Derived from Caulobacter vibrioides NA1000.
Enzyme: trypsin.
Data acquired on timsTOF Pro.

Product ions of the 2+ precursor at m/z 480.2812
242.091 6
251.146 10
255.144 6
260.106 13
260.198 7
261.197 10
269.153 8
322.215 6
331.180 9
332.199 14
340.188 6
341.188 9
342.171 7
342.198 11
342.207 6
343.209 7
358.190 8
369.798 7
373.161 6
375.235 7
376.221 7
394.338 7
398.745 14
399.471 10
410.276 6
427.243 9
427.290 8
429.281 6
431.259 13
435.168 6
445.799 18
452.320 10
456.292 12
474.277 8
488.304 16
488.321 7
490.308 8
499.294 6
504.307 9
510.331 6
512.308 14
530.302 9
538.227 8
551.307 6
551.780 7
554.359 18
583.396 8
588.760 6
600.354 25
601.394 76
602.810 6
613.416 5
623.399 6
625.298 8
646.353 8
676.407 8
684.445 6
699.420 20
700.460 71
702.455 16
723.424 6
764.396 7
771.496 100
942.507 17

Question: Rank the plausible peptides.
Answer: GMAVLLDLK
Reliability: 99%

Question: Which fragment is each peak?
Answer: b3-H2O (242.091), b3 (260.106), y2 (260.198), y3-NH3 (358.190), y4 (488.304), y5 (601.394), y6 (700.460), y7 (771.496)

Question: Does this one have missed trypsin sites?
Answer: Zero.

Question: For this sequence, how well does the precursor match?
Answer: By calculation the m/z is 480.2833, which means an error of -4.5 ppm.

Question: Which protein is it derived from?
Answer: FecR family protein (CCNA_02791, A0A0H3CBH1), residues 332 to 340.